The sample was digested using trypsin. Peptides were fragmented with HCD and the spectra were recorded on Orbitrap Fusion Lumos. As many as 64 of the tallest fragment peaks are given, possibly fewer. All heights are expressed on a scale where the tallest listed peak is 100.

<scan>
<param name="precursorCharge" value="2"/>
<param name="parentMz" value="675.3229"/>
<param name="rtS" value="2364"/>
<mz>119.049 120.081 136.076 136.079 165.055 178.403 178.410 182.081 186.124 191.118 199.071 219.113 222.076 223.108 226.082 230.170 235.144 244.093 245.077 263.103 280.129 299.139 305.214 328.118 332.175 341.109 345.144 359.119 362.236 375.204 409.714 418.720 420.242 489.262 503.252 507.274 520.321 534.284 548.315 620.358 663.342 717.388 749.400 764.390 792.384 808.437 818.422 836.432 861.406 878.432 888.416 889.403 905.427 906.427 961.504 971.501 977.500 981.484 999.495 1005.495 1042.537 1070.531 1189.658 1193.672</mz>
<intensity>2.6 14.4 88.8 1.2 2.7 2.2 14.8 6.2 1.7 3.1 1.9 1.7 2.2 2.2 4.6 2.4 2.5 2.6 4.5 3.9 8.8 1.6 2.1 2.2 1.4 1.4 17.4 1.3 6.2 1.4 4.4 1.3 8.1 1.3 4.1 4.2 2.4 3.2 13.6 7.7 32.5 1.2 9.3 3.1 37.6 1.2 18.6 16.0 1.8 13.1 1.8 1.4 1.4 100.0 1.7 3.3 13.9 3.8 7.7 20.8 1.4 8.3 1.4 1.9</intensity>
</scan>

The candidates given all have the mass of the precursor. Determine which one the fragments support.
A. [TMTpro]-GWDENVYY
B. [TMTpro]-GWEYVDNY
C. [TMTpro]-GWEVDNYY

Candidate A, [TMTpro]-GWDENVYY. Matched fragment ions of the b and y series: 8 for A, 3 for B and 5 for C.

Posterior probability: 99%
Identified fragments: [(136.076, "imm. Y"), (182.081, "y1"), (226.082, "int. EN-H2O"), (244.093, "int. EN"), (245.077, "int. DE"), (305.214, "whole tag"), (341.109, "int. DEN-H2O"), (345.144, "y2"), (359.119, "int. DEN"), (362.236, "b1"), (520.321, "a2"), (548.315, "b2"), (663.342, "b3"), (764.390, "a4"), (792.384, "b4"), (878.432, "a5"), (888.416, "b5-H2O"), (889.403, "b5-NH3"), (906.427, "b5"), (977.500, "a6"), (1005.495, "b6")]